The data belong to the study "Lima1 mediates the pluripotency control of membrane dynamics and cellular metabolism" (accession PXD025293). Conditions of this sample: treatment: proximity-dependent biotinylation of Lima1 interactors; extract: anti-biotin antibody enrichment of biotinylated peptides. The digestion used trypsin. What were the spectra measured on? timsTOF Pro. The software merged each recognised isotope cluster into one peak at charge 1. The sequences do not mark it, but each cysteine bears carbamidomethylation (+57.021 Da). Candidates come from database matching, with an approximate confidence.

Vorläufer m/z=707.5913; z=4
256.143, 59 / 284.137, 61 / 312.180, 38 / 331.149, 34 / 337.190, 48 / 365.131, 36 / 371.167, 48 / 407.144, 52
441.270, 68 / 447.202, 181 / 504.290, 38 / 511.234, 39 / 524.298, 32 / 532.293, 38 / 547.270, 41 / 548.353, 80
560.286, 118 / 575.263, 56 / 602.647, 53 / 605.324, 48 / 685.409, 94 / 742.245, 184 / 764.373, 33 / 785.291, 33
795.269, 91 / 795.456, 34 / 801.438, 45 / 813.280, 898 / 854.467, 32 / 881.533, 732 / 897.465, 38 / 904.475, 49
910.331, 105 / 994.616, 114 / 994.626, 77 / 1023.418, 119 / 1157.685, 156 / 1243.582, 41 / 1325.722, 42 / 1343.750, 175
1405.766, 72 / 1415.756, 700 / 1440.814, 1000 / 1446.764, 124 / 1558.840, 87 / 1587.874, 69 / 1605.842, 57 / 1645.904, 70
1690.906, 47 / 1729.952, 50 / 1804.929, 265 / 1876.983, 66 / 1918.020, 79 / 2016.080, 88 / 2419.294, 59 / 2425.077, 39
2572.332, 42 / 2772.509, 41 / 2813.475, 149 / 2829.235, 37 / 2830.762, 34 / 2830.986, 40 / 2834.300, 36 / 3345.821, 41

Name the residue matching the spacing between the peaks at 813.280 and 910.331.
The separation is 97.051, consistent with proline (P) at residue mass 97.053.

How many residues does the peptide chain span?
The peptide is 23 residues long.

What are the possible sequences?
AHCEEDAPLCGFPWYLPVHFLIR (99%)

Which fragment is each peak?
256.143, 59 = PW-28 internal / 284.137, 61 = PW internal / 312.180, 38 = ? / 331.149, 34 = ? / 337.190, 48 = ? / 365.131, 36 = ? / 371.167, 48 = ? / 407.144, 52 = b7^2+
441.270, 68 = y7^2+ / 447.202, 181 = PWY internal / 504.290, 38 = ? / 511.234, 39 = ? / 524.298, 32 = ? / 532.293, 38 = ? / 547.270, 41 = ? / 548.353, 80 = y4
560.286, 118 = PWYL internal / 575.263, 56 = PLCGF internal / 602.647, 53 = ? / 605.324, 48 = ? / 685.409, 94 = y5 / 742.245, 184 = b6 / 764.373, 33 = ? / 785.291, 33 = ?
795.269, 91 = b7-18 / 795.456, 34 = ? / 801.438, 45 = ? / 813.280, 898 = b7 / 854.467, 32 = ? / 881.533, 732 = y7 / 897.465, 38 = ? / 904.475, 49 = ?
910.331, 105 = b8 / 994.616, 114 = y8 / 994.626, 77 = ? / 1023.418, 119 = b9 / 1157.685, 156 = y9 / 1243.582, 41 = ? / 1325.722, 42 = ? / 1343.750, 175 = y10
1405.766, 72 = ? / 1415.756, 700 = ? / 1440.814, 1000 = y11 / 1446.764, 124 = ? / 1558.840, 87 = ? / 1587.874, 69 = y12 / 1605.842, 57 = ? / 1645.904, 70 = ?
1690.906, 47 = ? / 1729.952, 50 = ? / 1804.929, 265 = y14 / 1876.983, 66 = ? / 1918.020, 79 = y15 / 2016.080, 88 = ? / 2419.294, 59 = ? / 2425.077, 39 = ?
2572.332, 42 = ? / 2772.509, 41 = ? / 2813.475, 149 = ? / 2829.235, 37 = ? / 2830.762, 34 = ? / 2830.986, 40 = ? / 2834.300, 36 = ? / 3345.821, 41 = ?

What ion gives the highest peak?
The m/z 1440.814 peak is y11, meaning the last 11 residues (PWYLPVHFLIR), charge 1+.

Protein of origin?
Endoplasmic reticulum metallopeptidase 1 (Ermp1, Q3UVK0), residues 729 to 751.